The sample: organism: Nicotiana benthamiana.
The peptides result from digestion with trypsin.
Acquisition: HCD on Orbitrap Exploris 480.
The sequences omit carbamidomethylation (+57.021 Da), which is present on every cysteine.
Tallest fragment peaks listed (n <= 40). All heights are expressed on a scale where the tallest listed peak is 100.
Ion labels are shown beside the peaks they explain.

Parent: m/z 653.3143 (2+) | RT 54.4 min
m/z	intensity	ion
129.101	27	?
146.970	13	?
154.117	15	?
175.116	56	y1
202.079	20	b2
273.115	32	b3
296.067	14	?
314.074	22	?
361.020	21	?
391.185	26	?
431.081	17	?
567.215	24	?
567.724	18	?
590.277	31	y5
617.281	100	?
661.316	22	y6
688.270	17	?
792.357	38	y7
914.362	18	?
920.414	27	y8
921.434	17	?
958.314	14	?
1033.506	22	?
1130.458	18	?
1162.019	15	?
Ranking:
1. NSALQMASAEQR (firm)
Chemical formula: C51H88N18O20S; Calculated mass: 1304.6143 Da; Intensity explained: 35%; Bond coverage: 7 of 11; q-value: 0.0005; Observed mass: 1304.614 Da; Order taken from the database: N1-S2, S8-Q11